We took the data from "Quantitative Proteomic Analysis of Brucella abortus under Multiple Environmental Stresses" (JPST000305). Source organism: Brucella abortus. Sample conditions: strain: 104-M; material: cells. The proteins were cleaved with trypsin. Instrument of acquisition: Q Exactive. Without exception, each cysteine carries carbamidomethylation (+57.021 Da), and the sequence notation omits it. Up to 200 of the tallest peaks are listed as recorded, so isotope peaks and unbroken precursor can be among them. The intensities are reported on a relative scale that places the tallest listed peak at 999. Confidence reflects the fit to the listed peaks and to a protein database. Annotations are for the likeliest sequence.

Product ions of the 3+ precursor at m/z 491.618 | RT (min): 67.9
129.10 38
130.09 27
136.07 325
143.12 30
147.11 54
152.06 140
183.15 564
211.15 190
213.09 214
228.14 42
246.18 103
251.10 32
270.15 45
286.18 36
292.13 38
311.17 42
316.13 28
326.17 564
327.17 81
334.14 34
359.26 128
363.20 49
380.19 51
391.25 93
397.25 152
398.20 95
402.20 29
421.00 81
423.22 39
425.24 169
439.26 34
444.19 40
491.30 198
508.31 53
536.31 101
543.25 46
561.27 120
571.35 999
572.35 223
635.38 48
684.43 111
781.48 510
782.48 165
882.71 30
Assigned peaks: 147.11 y1 +K; 246.18 y2 +V; 359.26 y3 +L; 571.35 y5 +PD; 286.18 y5^2; 684.43 y6 +L; 781.48 y7 +P; 391.25 y7^2; 251.10 b2 +YS; 129.10 y1-H2O; 130.09 y1-NH3; 334.14 b3-H2O; 561.27 b6-H2O; 183.15 int(IP-CO); 211.15 int(IP); 213.09 int(PD); 228.14 int(VAG); 326.17 int(LPD); 423.22 int(PLPD); 425.24 int(PDLV); 439.26 int(LPDL); 536.31 int(PLPDL); 635.38 int(PLPDLV); 136.07 Imm-Y; 327.17 int(LPD) M+1; 572.35 y5 M+1; 782.48 y7 M+1
Peptide matches:
#1 YSTVAGIPLPDLVK (very high, 99%)
Mods: none
Molecular formula: C69H113N15O20
Theoretical neutral mass: 1471.8286 Da
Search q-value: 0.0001
Neutral mass: 1471.832 Da